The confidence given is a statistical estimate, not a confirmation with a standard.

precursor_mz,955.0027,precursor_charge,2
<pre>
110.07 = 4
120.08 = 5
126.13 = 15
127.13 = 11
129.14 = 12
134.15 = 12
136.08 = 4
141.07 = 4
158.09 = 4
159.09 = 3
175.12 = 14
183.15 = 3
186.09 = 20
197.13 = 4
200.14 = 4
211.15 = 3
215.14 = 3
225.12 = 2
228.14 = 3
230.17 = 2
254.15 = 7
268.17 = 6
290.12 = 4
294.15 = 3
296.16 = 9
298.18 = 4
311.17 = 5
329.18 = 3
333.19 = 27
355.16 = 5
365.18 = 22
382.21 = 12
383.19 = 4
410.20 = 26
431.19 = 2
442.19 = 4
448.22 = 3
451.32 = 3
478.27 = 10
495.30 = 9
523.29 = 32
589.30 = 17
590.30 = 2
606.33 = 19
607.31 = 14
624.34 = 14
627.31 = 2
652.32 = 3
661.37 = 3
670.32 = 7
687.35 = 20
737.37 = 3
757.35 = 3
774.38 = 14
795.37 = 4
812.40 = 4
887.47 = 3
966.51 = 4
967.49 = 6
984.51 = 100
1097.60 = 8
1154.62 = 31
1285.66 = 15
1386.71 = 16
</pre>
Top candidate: Q(-nh3)LANITMGLPLSPAADSAR
Estimated confidence: leaning
Other candidates: QLAN(-nh3)ITMGLPLSPAADSAR (doubtful)
These differ only in where the modification sits.
Neutral mass: 1907.991 Da
Assignments (first sequence): y1 +R at 175.12 | y3 +SA at 333.19 | y4 +D at 448.22 | y6 +AA at 590.30 | y7 +P at 687.35 | y8 +S at 774.38 | y10 +PL at 984.51 | y11 +L at 1097.60 | y12 +G at 1154.62 | y13 +M at 1285.66 | y14 +T at 1386.71 | b2 +Q(-nh3)L at 225.12 | b3 +A at 296.16 | b4 +N at 410.20 | b5 +I at 523.29 | b6 +T at 624.34 | b8 +MG at 812.40 | y1-NH3 at 158.09 | y4-NH3 at 431.19 | y7-NH3 at 670.32 | y8-NH3 at 757.35 | y10-H2O at 966.51 | y10-NH3 at 967.49 | b6-H2O at 606.33 | b6-NH3 at 607.31 | b7-H2O at 737.37 | b8-NH3 at 795.37 | a2 at 197.13 | a3 at 268.17 | a4 at 382.21 | a5 at 495.30 | LP-CO internal at 183.15 | AN internal at 186.09 | NI-CO internal at 200.14 | LP internal at 211.15 | IT internal at 215.14 | NI internal at 228.14 | TMG internal at 290.12 | PLS internal at 298.18 | NIT-H2O internal at 311.17 | NIT internal at 329.18 | PAAD internal at 355.16 | PAADS internal at 442.19

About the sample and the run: Species sampled: Mus musculus. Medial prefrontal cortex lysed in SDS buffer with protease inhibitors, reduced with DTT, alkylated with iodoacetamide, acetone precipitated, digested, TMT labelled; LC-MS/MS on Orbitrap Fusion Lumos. Sample details: material: medial prefrontal cortex. The sample was digested using trypsin. Mass spectrometer used: Orbitrap Fusion Lumos.